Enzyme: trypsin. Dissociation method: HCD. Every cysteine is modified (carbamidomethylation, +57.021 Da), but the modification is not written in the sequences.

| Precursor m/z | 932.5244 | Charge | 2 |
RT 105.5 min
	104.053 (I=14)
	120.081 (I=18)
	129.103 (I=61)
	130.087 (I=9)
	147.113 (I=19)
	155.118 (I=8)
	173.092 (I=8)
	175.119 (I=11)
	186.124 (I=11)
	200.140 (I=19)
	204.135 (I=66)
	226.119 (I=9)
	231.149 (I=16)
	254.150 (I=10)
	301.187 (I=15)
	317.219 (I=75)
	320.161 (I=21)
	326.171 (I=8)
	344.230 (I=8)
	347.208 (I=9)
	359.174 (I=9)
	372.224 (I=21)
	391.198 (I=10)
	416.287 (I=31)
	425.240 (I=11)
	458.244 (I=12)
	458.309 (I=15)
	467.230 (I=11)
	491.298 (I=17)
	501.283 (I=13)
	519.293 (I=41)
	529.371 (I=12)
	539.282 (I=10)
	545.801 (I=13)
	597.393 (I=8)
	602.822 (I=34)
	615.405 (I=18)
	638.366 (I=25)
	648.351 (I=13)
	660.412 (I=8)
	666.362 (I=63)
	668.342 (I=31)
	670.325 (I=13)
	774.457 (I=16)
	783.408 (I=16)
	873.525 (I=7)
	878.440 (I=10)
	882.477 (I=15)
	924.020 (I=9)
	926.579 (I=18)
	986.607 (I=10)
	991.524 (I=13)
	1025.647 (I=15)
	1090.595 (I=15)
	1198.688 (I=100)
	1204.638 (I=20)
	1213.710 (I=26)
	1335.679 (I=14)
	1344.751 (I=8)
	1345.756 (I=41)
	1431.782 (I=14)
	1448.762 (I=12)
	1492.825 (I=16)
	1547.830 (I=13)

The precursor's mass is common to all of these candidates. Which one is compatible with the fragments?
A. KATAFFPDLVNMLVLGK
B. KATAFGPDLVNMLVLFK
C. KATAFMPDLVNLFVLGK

Answer: A

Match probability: 0.99
Labelled peaks: 104.053: imm(M) | 120.081: imm(F) | 129.103: y1-H2O | 130.087: y1-NH3 | 147.113: y1 | 173.092: int AT | 186.124: y2-H2O | 200.140: b2 | 204.135: y2 | 301.187: b3 | 317.219: y3 | 320.161: int TAF | 326.171: int PDL | 344.230: a4 | 359.174: int NML | 372.224: b4 | 391.198: int ATAF | 416.287: y4 | 425.240: int PDLV | 458.244: int LVNM | 467.230: int TAFF | 491.298: a5 | 501.283: b5-H2O | 519.293: b5 | 529.371: y5 | 539.282: int PDLVN | 545.801: b10^2 | 602.822: b11^2 | 638.366: a6 | 648.351: b6-H2O | 660.412: y6 | 666.362: b6 | 668.342: b12^2 | 670.325: int PDLVNM | 774.457: y7 | 873.525: y8 | 878.440: b8 | 924.020: precursor-NH3^2 | 986.607: y9 | 991.524: b9 | 1090.595: b10 | 1198.688: y11 | 1204.638: b11 | 1335.679: b12 | 1345.756: y12 | 1448.762: b13 | 1492.825: y13 | 1547.830: b14